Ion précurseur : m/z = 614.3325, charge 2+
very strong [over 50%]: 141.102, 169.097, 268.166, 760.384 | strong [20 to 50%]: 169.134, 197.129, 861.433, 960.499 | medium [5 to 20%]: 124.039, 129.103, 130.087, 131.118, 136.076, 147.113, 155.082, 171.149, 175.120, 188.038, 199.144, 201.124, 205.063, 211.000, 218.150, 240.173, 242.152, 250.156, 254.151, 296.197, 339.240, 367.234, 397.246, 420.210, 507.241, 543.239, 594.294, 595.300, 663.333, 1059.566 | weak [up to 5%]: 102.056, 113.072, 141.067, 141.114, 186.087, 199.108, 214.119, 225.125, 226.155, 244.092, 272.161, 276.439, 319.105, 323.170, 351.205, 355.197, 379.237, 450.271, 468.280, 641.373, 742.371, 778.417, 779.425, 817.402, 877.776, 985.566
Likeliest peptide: APVVTPGVSSDAK (prob. 99%)
Mass error: -0.2 ppm | Matched intensity: 82% | Cleavages seen: 9 of 12 | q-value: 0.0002 | Species: Cupriavidus necator | Measured neutral mass: 1226.650 Da | Order not fixed by the main ion series: A1-P2, G7-V8, S10-D11
Peaks accounted for: 129.103 y1-H2O; 130.087 y1-NH3; 141.102 a2; 147.113 y1; 155.082 PG internal; 169.097 b2; 169.134 PV-CO internal; 171.149 VV-CO internal; 197.129 PV internal; 199.108 TP internal; 199.144 VV internal; 201.124 y2-NH3; 218.150 y2; 240.173 a3; 250.156 b3-H2O; 254.151 PGV internal; 268.166 b3; 296.197 PVV internal; 339.240 a4; 355.197 VTPG internal; 367.234 b4; 397.246 PVVT internal; 420.210 y4; 450.271 b5-H2O; 468.280 b5; 507.241 y5; 543.239 PGVSSD internal; 663.333 y7; 742.371 y8-H2O; 760.384 y8; 861.433 y9; 960.499 y10; 1059.566 y11

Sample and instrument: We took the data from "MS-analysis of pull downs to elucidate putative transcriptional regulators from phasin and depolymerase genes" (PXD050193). Derived from Cupriavidus necator H16. Proteins were proteolysed with trypsin. Instrument: Q Exactive HF. Multiply charged fragments may be listed at their singly charged m/z, since the data were charge-deconvoluted.